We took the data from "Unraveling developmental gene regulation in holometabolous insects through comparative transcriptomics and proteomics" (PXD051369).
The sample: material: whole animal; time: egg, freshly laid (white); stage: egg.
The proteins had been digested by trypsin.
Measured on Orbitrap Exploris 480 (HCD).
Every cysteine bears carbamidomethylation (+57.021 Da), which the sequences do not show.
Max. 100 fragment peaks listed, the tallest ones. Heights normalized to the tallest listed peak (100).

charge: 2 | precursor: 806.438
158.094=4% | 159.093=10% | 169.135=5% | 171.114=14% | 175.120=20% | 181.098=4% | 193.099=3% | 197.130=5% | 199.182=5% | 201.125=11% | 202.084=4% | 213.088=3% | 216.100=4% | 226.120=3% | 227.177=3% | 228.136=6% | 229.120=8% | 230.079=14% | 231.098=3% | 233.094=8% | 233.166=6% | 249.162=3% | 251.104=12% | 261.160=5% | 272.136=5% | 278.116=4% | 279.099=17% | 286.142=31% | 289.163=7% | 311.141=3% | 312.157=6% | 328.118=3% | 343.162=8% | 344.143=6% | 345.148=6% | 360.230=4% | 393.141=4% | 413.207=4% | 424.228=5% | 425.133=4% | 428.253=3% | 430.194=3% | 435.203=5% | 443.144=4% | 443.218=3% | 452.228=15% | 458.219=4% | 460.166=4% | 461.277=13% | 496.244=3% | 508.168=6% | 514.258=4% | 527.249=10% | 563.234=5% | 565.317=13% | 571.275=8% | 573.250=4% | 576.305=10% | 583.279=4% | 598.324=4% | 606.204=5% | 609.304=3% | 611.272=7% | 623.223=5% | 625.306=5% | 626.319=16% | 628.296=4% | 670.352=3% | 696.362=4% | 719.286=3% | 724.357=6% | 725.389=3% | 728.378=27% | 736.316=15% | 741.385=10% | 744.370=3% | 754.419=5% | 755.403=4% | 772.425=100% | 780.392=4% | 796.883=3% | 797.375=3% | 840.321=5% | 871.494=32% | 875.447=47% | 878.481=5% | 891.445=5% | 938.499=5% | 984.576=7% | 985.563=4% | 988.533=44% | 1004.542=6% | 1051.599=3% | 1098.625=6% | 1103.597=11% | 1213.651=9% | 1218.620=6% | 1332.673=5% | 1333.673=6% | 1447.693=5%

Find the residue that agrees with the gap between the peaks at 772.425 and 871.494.
The difference is 99.069, which corresponds to valine (V), residue mass 99.068.

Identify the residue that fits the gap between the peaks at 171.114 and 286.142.
They sit 115.028 apart, and that matches aspartate (D) (residue mass 115.027).

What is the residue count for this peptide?
15 residues.

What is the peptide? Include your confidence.
1) AVDLDNLVPVDTNVK (confident, 99%)

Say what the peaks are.
171.114 (b2); 286.142 (b3); 312.157 (internal PVD); 343.162 (internal LDN); 360.230 (y3); 413.207 (internal PVDT); 430.194 (internal VDTN); 443.218 (internal VDLD); 461.277 (y4); 496.244 (b5-H2O); 514.258 (b5); 527.249 (internal PVDTN); 576.305 (y5); 598.324 (y11-H2O 2+); 611.272 (b6-NH3); 626.319 (internal PVDTNV); 628.296 (b6); 724.357 (b7-NH3); 741.385 (b7); 754.419 (y7-H2O); 755.403 (y7-NH3); 772.425 (y7); 871.494 (y8); 984.576 (y9); 1098.625 (y10); 1213.651 (y11)

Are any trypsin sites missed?
The peptide contains none.

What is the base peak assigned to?
The peak at m/z 772.425 is assigned to y7, which represents the last 7 residues (PVDTNVK), charge 1+.

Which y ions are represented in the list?
y3, y4, y5, y7, y8, y9, y10 and y11.

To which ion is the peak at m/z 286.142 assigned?
The m/z 286.142 peak is b3, meaning the first 3 residues (AVD), charge 1+.